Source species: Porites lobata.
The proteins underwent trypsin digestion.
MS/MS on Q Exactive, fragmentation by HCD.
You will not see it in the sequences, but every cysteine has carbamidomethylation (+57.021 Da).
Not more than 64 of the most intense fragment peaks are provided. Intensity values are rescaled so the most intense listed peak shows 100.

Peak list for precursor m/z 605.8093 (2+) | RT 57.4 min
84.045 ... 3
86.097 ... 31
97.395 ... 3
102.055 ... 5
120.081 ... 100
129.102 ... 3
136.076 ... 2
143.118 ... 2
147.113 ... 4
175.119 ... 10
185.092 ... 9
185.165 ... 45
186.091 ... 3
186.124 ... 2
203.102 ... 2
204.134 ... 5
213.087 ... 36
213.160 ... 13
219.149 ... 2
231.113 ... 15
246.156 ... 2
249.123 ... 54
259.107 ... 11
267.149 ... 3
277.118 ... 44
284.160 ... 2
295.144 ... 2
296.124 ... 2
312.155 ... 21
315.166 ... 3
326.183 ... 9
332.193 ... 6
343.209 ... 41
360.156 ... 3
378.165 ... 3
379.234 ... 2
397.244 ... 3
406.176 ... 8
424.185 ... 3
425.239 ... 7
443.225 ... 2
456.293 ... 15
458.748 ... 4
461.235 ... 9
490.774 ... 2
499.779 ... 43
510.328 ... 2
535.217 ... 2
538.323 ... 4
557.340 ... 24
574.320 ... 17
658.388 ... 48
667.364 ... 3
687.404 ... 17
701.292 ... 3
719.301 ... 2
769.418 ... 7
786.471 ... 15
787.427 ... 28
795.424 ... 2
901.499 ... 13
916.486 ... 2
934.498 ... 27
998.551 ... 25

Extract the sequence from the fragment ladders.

Converting the precursor at m/z 605.8093 (2+) to neutral mass gives 1209.604 Da.

The y ladder begins at 19.018 (water plus a proton) and is read from the C-terminus:
y1 175.119: +156.101 = R
y2 246.156: +71.037 = A
y3 343.209: +97.053 = P
y4 456.293: +113.084 = L/I
y5 557.340: +101.047 = T
y6 658.388: +101.048 = T
y7 787.427: +129.039 = E
y8 934.498: +147.071 = F
MH+ minus the last y ion: 276.11 = a mass that would fit E + F

With a proton (1.007) as the starting point, the b ladder from the N-terminus reads:
b2 277.118: +276.111 = a mass that would fit E + F
b3 424.185: +147.067 = F

Sequence with mass gaps: (276.111 Da)FETTLPAR. Each L may be isoleucine.

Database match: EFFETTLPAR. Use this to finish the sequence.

EF accounts for the 276.111 gap (calc. 276.111).
Total: 1209.603 Da calculated, 1209.604 Da from the precursor.

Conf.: 99%
Marked peaks:
mz,ion
175.119,y1+
246.156,y2+
343.209,y3+
456.293,y4+
557.340,y5+
658.388,y6+
787.427,y7+
934.498,y8+
277.118,b2+
424.185,b3+
326.183,y3-NH3+
769.418,y7-H2O+
916.486,y8-H2O+
458.748,y8-H2O++
259.107,b2-H2O+
406.176,b3-H2O+
535.217,b4-H2O+
102.055,a1+
249.123,a2+
185.092,int(TT-H2O)
203.102,int(TT)
267.149,int(FF-CO)
295.144,int(FF)
360.156,int(FET-H2O)
378.165,int(FET)
84.045,imm(E-H2O)
86.097,imm(L/I)
120.081,imm(F)
Probable second peptide in the scan: IVPDVLLEQGK (2+, m/z 605.86): y1+ 147.113, y2+ 204.134, b2+ 213.160, y3+ 332.193, b4+ 425.239, y4+ 461.235, y5+ 574.320, y6+ 687.404, y7+ 786.471, y8+ 901.499, y9+ 998.551